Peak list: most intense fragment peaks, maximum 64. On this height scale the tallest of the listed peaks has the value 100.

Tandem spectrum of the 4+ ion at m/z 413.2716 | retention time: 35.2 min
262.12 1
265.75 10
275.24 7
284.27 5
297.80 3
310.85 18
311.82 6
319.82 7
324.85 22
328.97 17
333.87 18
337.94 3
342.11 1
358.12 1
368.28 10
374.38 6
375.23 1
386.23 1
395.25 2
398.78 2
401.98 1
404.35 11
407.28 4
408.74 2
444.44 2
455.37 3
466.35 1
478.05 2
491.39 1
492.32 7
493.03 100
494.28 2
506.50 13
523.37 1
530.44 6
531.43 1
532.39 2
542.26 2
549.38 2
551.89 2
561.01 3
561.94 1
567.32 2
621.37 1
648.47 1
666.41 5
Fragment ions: [(265.75, "y(3)^2+"), (284.27, "b(3)^2+"), (324.85, "b(4)-H2O^2+"), (328.97, "y(5)^3+ or b(1)"), (333.87, "b(4)^2+"), (493.03, "y(5)^2+"), (530.44, "y(3)"), (531.43, "y(3) 13C"), (549.38, "b(3)-H2O"), (561.01, "b(6)^2+"), (666.41, "b(4)")]
Candidate peptides: {"[+229.1629]-VHTVPK[+229.1629]PGK[+229.1629]": "99%"}
Modifications: a TMT 6/10/11-plex tag on the N-terminus, a TMT 6/10/11-plex tag on K6 and a TMT 6/10/11-plex tag on K9
Matched intensity: 59%
Backbone bonds with an ion: 3 of 8
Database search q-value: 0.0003
Source protein: Arginyl-tRNA--protein transferase 1 (ATE1, O95260)
Location: 188-196

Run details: Taxon: Homo sapiens. Conditions of this sample: fraction: 2. Peptides were generated by digestion with trypsin. Run on Orbitrap Fusion Lumos, fragmented with CID. Fragments were measured at unit resolution, so match them within 0.5 m/z.